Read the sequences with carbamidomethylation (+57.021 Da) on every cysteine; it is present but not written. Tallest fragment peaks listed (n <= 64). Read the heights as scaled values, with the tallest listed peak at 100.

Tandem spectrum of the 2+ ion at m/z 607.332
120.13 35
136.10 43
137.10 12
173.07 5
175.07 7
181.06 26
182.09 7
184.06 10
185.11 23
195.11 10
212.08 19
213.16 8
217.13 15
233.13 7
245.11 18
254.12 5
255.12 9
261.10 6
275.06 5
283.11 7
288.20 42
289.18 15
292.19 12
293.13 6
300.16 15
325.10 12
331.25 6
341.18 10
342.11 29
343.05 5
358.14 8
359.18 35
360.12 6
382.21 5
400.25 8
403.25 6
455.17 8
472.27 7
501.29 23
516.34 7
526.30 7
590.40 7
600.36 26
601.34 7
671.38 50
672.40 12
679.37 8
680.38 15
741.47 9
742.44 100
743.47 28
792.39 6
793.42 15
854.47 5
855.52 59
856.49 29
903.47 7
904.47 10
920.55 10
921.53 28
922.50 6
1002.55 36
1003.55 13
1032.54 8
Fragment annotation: 185.11 is y1; 400.25 is y3; 501.29 is y4; 600.36 is y5; 671.38 is y6; 742.44 is y7; 855.52 is y8; 1002.55 is y9; 212.08 is b2; 359.18 is b3; 472.27 is b4; 382.21 is y3-18; 195.11 is b2-17; 341.18 is b3-18; 342.11 is b3-17; 455.17 is b4-17; 526.30 is b5-17; 184.06 is a2; 331.25 is a3; 120.13 is imm F; 360.12 is b3 isotope; 601.34 is y5 isotope; 672.40 is y6 isotope; 743.47 is y7 isotope; 856.49 is y8 isotope; 1003.55 is y9 isotope
Sequence: NPFLAAVTTNR(+10)
Estimated confidence: near certain
Other possibilities: none in contention
Mods: a heavy SILAC label on R11 | Elemental formula: C47[13C]6H86N12[15N]4O16 | Neutral mass: 1212.649 Da | Order not shown by the fragments: N1-P2, T9-N10

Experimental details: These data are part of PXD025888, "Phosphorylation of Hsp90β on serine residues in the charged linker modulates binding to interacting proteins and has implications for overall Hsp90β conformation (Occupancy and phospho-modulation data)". Species sampled: Homo sapiens. MS used: Orbitrap Fusion. Low-resolution MS/MS; allow 0.5 m/z on fragment masses.